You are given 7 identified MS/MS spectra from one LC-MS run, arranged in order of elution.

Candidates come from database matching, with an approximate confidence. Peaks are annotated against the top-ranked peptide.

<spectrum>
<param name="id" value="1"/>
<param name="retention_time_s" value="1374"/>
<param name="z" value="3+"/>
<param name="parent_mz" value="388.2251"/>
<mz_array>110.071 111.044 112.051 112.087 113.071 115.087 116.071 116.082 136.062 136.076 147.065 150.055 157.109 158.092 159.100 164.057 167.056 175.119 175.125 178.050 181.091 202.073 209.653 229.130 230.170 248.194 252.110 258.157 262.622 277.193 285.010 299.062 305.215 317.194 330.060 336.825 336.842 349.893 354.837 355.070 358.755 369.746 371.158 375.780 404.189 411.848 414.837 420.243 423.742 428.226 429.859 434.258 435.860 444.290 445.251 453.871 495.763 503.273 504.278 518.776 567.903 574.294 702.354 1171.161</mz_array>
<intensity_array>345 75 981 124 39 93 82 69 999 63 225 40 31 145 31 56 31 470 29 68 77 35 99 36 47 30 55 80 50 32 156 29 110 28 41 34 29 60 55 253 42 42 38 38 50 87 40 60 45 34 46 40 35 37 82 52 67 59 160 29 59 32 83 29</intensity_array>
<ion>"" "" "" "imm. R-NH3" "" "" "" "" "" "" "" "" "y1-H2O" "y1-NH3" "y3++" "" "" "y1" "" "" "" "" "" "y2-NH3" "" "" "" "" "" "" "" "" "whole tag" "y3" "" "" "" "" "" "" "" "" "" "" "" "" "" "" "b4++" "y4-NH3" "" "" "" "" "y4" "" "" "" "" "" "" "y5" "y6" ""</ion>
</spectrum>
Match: [TMTpro]-RQEQAAR
How sure: probable, 90%
Modified residues: a TMTpro tag on the N-terminus
Calculated monoisotopic mass: 1161.6539 Da
Share of listed intensity explained: 19%

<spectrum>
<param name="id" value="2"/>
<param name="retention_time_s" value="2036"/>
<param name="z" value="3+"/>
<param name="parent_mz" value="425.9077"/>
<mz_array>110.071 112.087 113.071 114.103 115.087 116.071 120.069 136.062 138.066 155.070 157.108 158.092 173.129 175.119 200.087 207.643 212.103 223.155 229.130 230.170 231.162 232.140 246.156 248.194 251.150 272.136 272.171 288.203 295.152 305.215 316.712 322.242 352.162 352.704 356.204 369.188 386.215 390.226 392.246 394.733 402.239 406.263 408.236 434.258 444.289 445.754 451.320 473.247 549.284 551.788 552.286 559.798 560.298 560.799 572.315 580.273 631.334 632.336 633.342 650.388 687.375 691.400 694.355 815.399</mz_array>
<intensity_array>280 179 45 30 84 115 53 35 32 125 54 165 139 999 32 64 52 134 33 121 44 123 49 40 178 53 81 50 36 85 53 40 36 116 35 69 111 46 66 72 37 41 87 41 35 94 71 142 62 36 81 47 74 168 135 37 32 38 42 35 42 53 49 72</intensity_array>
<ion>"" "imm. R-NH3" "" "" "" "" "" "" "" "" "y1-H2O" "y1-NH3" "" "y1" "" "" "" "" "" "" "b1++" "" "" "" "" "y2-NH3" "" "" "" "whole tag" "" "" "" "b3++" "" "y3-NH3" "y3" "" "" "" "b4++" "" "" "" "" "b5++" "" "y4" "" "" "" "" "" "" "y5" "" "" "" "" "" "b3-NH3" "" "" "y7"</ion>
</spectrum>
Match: [TMTpro]-RQDVSPNR
How sure: secure, 99%
Modified residues: a TMTpro tag on the N-terminus
Calculated monoisotopic mass: 1274.7016 Da
Share of listed intensity explained: 42%

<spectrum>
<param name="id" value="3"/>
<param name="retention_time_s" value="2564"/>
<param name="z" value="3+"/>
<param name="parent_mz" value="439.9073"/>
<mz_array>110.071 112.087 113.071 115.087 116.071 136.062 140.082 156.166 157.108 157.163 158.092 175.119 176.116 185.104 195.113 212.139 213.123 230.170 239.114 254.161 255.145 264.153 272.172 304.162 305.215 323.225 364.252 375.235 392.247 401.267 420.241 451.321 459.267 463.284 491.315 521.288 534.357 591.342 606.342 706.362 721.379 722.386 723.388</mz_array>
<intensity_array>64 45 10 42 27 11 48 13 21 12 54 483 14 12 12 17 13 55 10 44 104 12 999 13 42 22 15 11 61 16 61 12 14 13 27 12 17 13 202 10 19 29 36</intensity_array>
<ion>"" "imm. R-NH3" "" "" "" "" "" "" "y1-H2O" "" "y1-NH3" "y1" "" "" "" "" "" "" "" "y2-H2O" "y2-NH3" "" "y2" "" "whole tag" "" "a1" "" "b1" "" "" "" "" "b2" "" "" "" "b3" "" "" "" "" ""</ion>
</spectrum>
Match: [TMTpro]-SAQPASAEPR
How sure: probable, 95%
Modified residues: a TMTpro tag on the N-terminus
Calculated monoisotopic mass: 1316.7009 Da
Share of listed intensity explained: 68%

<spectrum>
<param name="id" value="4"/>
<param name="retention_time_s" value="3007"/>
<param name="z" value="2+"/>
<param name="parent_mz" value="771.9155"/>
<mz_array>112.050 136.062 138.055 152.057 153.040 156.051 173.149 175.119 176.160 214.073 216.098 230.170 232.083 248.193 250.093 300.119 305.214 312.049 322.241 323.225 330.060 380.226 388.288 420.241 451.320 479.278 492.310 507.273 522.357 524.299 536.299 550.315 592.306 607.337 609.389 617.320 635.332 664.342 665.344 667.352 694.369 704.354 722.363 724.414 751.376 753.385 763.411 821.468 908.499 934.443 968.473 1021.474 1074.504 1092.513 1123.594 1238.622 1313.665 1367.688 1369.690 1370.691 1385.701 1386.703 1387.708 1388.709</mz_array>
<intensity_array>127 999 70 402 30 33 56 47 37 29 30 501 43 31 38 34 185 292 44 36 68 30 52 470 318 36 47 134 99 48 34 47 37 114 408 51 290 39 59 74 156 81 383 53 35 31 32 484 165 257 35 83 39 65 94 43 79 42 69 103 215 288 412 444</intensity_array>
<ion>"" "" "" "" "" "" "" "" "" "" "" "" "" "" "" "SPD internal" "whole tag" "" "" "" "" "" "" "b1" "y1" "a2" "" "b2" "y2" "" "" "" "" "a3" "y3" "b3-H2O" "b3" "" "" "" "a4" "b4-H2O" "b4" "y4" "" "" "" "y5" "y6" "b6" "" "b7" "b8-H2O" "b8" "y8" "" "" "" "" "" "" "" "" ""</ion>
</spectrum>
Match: [TMTpro]-DSQSPDSAK[TMTpro]
How sure: secure, 99%
Modified residues: a TMTpro tag on the N-terminus and a TMTpro tag on K9
Calculated monoisotopic mass: 1541.8182 Da
Share of listed intensity explained: 43%

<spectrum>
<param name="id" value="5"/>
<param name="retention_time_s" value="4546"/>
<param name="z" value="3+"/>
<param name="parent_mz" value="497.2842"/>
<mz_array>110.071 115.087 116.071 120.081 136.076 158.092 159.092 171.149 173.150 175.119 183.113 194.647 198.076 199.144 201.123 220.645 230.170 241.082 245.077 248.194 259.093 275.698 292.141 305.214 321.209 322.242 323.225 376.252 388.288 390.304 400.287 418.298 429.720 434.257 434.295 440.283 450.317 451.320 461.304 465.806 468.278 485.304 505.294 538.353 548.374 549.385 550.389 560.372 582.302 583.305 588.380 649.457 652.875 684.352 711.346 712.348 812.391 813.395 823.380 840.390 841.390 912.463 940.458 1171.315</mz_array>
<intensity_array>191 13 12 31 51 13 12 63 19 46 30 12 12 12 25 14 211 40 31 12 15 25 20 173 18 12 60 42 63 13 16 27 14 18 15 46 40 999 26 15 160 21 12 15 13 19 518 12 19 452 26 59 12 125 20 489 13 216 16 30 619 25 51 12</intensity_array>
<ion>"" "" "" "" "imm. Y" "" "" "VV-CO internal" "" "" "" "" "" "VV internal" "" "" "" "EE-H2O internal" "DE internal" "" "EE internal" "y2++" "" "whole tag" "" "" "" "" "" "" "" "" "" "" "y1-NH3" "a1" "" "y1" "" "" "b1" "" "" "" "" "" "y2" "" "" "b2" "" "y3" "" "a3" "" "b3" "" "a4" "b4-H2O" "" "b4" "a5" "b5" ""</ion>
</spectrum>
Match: [TMTpro]-YDEEVVK[TMTpro]
How sure: secure, 99%
Modified residues: a TMTpro tag on the N-terminus and a TMTpro tag on K7
Calculated monoisotopic mass: 1488.8321 Da
Share of listed intensity explained: 77%

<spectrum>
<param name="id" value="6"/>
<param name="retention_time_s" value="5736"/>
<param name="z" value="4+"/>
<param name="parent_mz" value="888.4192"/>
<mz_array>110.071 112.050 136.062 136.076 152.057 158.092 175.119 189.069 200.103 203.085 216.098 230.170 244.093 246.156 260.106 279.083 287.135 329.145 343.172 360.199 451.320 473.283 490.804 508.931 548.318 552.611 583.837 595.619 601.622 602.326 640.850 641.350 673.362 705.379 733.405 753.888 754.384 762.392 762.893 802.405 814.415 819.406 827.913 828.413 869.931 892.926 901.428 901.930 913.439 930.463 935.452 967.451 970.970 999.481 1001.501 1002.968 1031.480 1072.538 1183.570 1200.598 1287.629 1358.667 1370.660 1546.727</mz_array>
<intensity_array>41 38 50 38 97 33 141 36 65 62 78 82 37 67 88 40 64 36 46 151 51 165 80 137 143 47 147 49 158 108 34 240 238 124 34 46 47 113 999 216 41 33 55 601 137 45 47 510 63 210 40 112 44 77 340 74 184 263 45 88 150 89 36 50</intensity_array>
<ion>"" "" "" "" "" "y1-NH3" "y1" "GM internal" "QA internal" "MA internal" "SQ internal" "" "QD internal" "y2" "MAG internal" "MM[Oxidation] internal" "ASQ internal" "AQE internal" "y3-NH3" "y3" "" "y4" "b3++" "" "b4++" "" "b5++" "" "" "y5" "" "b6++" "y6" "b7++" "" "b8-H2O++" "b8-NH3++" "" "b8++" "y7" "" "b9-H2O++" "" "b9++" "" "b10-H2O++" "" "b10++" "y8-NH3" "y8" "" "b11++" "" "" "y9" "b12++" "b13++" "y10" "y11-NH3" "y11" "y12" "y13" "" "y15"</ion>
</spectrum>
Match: [TMTpro]-K[TMTpro]QDDADQDMM[Oxidation]MAGMASQAAQEAEINAR
How sure: probable, 85%
Runners-up: [TMTpro]-K[TMTpro]QDDADQDMMM[Oxidation]AGMASQAAQEAEINAR, outside chance, 5%; [TMTpro]-K[TMTpro]QDDADQDM[Oxidation]MMAGMASQAAQEAEINAR, outside chance, 5%
The fragments leave the site open.
Modified residues: a TMTpro tag on the N-terminus, a TMTpro tag on K1 and oxidation on M10
Calculated monoisotopic mass: 3549.6453 Da
Share of listed intensity explained: 81%

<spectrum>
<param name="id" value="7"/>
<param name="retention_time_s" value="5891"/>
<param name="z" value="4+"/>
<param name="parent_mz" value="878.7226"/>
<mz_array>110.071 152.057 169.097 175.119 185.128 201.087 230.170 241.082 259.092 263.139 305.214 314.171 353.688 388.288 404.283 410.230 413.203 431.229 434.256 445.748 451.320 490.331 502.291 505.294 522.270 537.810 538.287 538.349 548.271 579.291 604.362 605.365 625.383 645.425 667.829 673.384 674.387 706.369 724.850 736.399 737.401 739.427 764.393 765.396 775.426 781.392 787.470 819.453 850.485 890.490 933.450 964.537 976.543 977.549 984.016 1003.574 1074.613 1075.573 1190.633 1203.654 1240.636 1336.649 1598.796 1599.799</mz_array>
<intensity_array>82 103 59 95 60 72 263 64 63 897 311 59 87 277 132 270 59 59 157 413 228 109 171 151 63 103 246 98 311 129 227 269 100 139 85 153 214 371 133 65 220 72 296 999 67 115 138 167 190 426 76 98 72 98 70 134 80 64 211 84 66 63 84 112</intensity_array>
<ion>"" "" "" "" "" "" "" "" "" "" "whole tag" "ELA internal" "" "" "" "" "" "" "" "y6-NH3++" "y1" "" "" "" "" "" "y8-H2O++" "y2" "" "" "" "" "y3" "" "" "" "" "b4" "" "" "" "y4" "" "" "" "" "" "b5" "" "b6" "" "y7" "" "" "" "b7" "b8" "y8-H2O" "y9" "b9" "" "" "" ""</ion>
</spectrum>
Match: [TMTpro]-ASNELALAELEEEEGK[TMTpro]PEGPANSSK[TMTpro]
How sure: secure, 99%
Modified residues: a TMTpro tag on the N-terminus, a TMTpro tag on K16 and a TMTpro tag on K25
Calculated monoisotopic mass: 3510.8511 Da
Share of listed intensity explained: 29%

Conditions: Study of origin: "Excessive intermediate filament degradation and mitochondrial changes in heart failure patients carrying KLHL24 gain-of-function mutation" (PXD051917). In terms of species, the sample is from Homo sapiens. Digestion was done with trypsin. Spectra from Orbitrap Exploris 480, fragmentation method HCD.